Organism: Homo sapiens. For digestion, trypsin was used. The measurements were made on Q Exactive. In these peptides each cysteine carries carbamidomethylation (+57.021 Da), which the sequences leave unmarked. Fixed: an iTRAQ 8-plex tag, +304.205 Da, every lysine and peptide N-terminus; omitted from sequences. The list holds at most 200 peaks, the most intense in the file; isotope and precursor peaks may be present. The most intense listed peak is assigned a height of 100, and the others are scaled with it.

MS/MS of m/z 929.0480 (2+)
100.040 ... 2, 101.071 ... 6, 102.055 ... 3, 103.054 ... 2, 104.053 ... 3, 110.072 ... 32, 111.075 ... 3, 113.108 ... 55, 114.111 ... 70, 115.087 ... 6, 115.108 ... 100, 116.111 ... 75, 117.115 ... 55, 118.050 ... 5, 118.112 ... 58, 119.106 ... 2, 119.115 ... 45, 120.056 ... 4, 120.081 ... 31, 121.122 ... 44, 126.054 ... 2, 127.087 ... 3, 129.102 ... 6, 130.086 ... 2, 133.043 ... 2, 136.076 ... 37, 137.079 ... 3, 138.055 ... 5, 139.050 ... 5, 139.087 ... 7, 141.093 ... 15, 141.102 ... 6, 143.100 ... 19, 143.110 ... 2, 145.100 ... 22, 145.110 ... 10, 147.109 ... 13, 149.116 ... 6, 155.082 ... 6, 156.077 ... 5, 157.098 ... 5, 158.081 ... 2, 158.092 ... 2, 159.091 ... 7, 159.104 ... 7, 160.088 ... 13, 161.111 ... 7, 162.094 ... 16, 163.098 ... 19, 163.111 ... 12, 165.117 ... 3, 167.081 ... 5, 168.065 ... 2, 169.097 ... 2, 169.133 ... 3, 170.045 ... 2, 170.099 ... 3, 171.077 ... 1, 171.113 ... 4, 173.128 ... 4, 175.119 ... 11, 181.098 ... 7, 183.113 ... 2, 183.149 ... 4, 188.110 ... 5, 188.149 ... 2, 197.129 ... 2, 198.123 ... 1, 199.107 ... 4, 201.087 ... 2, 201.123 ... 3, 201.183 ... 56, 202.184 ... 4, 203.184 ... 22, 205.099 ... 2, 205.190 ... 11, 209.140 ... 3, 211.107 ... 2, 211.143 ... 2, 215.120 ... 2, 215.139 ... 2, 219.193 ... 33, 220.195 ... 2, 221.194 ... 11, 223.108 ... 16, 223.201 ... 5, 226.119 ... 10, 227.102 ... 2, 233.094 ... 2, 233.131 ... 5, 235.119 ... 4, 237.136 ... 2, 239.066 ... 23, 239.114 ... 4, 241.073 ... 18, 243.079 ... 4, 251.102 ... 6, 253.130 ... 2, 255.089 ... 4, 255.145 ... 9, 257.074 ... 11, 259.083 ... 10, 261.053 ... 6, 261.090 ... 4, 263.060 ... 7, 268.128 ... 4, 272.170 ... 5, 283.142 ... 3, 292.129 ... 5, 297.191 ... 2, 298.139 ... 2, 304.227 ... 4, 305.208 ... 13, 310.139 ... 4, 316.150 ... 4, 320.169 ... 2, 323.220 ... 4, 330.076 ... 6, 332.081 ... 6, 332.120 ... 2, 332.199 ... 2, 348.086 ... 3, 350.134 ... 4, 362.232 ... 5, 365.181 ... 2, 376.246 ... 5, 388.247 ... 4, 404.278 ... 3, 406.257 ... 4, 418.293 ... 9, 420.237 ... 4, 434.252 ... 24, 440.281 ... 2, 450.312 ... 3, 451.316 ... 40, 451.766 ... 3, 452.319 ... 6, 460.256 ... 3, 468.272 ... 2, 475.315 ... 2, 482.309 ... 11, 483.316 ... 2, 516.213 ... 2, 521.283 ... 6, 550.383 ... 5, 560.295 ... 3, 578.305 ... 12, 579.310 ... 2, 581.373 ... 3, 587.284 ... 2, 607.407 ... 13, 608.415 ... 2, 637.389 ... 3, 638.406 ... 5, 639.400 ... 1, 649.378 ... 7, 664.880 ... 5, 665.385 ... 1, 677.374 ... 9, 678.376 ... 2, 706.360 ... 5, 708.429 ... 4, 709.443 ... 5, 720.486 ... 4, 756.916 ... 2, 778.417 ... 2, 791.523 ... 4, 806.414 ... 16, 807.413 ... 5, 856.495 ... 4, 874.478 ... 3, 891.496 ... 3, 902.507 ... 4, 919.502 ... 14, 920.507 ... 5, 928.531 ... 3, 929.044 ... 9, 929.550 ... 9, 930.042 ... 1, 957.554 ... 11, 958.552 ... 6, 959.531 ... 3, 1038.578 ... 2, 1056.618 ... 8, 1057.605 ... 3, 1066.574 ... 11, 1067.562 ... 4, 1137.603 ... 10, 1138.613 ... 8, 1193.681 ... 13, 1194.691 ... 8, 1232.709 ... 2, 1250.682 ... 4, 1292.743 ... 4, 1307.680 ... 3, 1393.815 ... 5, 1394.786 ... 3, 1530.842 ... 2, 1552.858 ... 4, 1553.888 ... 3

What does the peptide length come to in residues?
Length: 12 residues.

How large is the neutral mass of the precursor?
Multiplying (m/z − 1.00728) by 2 gives a neutral mass of 1856.081 Da.

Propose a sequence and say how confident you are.
ESGVELFAIGVK - 99%

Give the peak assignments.
y1 +K at 451.316, y2 +V at 550.383, y3 +G at 607.407, y4 +I at 720.486, y5 +A at 791.523, b1 +E at 434.252, b2 +S at 521.283, b3 +G at 578.305, b4 +V at 677.374, b5 +E at 806.414, b6 +L at 919.502, b7 +F at 1066.574, b8 +A at 1137.603, b9 +I at 1250.682, b3-H2O at 560.295, a1 at 406.257, a4 at 649.378, a5 at 778.417, a7 at 1038.578, prec²⁺ at 929.044, E immonium at 102.055, tag ion at 305.208, reporter at 113.108, reporter at 114.111, reporter at 115.108, reporter at 116.111, reporter at 117.115, reporter at 118.112, reporter at 119.106, reporter at 119.115, reporter at 121.122, y1 13C at 452.319, b3 13C at 579.310, y3 13C at 608.415, b4 13C at 678.376, b5 13C at 807.413, b6 13C at 920.507, prec²⁺ 13C at 929.550, b8 13C at 1138.613

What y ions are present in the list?
y1, y2, y3, y4 and y5.

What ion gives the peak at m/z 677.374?
m/z 677.374 corresponds to b4, i.e. the first 4 residues (ESGV), charge 1+.

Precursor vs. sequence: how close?
A theoretical m/z of 929.0507 puts the error at -2.9 ppm.

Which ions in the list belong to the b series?
b1, b2, b3, b4, b5, b6, b7, b8 and b9.